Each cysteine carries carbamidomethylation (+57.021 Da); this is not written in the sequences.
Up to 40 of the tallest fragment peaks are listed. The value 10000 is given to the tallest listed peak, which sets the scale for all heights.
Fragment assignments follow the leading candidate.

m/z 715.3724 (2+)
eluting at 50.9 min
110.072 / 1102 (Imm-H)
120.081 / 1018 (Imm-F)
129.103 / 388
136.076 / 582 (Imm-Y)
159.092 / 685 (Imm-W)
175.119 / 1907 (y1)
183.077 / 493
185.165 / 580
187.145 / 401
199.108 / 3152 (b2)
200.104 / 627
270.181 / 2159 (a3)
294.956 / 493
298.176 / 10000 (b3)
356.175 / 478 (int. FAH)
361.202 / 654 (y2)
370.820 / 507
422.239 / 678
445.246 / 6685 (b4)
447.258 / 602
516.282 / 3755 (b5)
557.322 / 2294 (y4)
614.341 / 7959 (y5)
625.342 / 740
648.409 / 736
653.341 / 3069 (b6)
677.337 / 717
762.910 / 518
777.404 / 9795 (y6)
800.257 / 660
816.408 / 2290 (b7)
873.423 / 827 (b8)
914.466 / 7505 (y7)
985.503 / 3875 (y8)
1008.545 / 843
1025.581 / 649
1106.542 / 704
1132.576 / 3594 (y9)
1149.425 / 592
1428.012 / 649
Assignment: [+42.0106]-GVVFAHYGPVWR
Chance of being right: 99%
Elemental formula: C70H96N18O15
Share of listed intensity explained: 86%
Cleavages seen: 9 of 11
Protein: Cytochrome P450 2U1 (CYP2U1, Q7Z449)
Species: Homo sapiens
Observed mass: 1428.730 Da
Order taken from the database: G1-V2, P9-V10

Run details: The biological source of the sample is Homo sapiens. Proteolytic enzyme: trypsin. Fragmentation technique: HCD.